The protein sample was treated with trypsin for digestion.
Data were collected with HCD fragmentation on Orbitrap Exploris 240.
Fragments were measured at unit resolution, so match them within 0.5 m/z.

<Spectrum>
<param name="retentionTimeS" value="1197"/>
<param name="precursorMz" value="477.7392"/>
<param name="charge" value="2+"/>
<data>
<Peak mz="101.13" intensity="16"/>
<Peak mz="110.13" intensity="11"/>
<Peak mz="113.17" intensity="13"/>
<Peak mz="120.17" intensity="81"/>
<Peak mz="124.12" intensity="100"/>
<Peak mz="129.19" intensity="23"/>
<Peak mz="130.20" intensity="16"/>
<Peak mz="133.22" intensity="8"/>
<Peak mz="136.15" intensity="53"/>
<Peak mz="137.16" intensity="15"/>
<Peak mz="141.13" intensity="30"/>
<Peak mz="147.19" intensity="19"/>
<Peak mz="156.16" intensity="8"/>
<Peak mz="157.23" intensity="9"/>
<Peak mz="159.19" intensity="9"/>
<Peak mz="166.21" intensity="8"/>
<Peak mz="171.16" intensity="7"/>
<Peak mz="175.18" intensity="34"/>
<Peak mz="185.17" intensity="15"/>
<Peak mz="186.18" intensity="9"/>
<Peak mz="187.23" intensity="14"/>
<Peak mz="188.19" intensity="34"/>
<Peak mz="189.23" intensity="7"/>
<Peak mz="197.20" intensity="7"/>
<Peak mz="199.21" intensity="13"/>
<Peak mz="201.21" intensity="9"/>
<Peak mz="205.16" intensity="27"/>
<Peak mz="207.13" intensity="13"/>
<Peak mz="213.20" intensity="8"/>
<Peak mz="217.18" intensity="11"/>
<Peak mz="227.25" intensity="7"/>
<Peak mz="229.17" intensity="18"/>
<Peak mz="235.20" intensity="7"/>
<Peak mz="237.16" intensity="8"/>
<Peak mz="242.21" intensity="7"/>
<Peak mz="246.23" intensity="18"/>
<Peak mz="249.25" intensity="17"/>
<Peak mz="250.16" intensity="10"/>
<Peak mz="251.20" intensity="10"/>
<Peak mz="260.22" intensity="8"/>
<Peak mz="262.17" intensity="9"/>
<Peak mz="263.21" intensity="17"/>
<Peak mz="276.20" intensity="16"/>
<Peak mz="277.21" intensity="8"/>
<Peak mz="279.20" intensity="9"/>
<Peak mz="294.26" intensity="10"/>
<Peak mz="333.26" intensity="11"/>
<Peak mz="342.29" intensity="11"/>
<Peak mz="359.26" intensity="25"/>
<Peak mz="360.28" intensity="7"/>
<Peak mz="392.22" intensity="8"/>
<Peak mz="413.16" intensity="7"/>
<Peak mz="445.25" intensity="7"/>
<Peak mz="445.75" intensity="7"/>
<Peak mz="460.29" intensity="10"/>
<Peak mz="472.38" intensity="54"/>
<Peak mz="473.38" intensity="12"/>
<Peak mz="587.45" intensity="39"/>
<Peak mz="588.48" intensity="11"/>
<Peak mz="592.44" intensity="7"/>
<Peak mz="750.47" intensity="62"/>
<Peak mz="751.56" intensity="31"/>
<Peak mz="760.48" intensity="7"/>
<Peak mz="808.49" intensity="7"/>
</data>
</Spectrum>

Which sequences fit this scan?
GM[Oxidation]YDILAR
Match probability: 99%
Alternative assignments: none found

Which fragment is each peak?
175.18: y1, 246.23: y2, 359.26: y3, 472.38: y4, 587.45: y5, 294.26: y5++, 750.47: y6, 205.16: b2, 157.23: y1-H2O, 229.17: y2-NH3, 342.29: y3-NH3, 136.15: immonium Y, 360.28: y3 isotope, 473.38: y4 isotope, 588.48: y5 isotope, 751.56: y6 isotope

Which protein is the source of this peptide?
Hexamerin 70c (Hex70c, A0A8U1C2Y4), residues 381 to 388.

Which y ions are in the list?
y1, y2, y3, y4, y5 and y6.